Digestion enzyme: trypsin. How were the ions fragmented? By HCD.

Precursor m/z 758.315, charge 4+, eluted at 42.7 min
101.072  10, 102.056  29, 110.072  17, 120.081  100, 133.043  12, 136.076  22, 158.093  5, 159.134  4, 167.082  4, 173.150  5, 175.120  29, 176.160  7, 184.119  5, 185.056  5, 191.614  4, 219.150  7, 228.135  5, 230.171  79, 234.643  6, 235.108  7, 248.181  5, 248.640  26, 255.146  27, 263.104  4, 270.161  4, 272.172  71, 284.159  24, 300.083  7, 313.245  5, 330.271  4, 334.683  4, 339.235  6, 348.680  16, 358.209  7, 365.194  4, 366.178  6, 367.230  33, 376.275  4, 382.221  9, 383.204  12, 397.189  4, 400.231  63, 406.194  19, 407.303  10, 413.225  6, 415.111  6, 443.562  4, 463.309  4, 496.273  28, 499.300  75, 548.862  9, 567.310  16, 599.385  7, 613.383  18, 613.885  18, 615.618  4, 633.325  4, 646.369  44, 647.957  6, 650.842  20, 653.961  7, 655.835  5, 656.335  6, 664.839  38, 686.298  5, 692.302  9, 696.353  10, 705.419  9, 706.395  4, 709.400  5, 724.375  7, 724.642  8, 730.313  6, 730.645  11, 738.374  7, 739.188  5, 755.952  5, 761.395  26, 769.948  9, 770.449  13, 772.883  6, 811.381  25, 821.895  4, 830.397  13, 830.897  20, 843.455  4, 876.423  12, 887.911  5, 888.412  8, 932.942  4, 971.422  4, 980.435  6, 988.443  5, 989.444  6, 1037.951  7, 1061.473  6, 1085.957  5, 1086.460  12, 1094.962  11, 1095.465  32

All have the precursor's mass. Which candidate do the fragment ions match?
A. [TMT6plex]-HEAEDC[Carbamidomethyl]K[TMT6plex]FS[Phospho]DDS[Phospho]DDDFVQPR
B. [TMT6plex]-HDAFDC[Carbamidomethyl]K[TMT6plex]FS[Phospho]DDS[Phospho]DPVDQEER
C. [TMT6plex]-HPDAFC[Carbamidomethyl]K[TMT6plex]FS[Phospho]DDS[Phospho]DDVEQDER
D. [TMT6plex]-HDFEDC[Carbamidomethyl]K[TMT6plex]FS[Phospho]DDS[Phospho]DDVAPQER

Candidate A, [TMT6plex]-HEAEDC[Carbamidomethyl]K[TMT6plex]FS[Phospho]DDS[Phospho]DDDFVQPR.

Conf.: 0.99
Ions assigned: Imm-Q = 101.072, Imm-E = 102.056, Imm-H = 110.072, Imm-F = 120.081, Imm-C(cam) = 133.043, y1-NH3+ = 158.093, y1+ = 175.120, b1++ = 184.119, internal VQ = 228.135, tag ion = 230.171, internal DF-CO = 235.108, b2++ = 248.640, y2-NH3+ = 255.146, internal DF = 263.104, y2+ = 272.172, b3++ = 284.159, a1+ = 339.235, b4++ = 348.680, b1+ = 367.230, y3-H2O+ = 382.221, y3-NH3+ = 383.204, b5-H2O++ = 397.189, y3+ = 400.231, b5++ = 406.194, b7+++ = 443.562, b2+ = 496.273, y4+ = 499.300, b3+ = 567.310, internal DC[Carbamidomethyl]K[TMT6plex] = 633.325, y5+ = 646.369, b7-H2O++ = 655.835, b7-H2O++ 13C = 656.335, b7++ = 664.839, b4+ = 696.353, b8++ = 738.374, y6+ = 761.395, b9-H3PO4++ = 772.883, b5+ = 811.381, b10-H3PO4++ = 830.397, b10-H3PO4++ 13C = 830.897, y7+ = 876.423, b11-H3PO4++ = 887.911, b11-H3PO4++ 13C = 888.412